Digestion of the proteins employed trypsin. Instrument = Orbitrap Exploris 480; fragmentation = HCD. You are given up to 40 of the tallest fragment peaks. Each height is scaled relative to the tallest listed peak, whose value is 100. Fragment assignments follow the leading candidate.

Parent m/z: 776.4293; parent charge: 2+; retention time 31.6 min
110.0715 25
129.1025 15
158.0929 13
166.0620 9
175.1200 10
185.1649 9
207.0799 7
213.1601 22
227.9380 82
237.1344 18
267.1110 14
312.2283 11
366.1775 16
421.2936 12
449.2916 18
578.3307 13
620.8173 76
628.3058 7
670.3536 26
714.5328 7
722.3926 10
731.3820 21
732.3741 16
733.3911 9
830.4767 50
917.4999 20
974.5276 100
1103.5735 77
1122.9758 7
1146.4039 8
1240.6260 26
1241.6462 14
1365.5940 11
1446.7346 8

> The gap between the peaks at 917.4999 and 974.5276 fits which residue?
The separation is 57.0277, consistent with glycine (G) at residue mass 57.0215.

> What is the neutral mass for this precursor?
1550.844 Da; that is (m/z − 1.00728) times 2.

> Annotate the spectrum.
y1 at 175.1200, y8 at 830.4767, y9 at 917.4999, y10 at 974.5276, y11 at 1103.5735, y12 at 1240.6260, y12++ at 620.8173, y13++ at 670.3536, b2 at 213.1601, b3 at 312.2283, b4 at 449.2916, b5 at 578.3307, b7 at 722.3926, y1-NH3 at 158.0929, a2 at 185.1649, a4 at 421.2936, internal VH at 237.1344, internal HE at 267.1110, internal VHE at 366.1775, imm(H) at 110.0715

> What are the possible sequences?
  LVVHEGSPVTSISAR [confident, 99%]

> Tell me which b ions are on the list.
b2, b3, b4, b5 and b7.

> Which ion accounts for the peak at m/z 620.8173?
m/z 620.8173 is assigned as y12++, that is, the last 12 residues (HEGSPVTSISAR), charge 2+.

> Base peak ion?
The ion observed at m/z 974.5276 is y10. It represents the last 10 residues (GSPVTSISAR), charge 1+.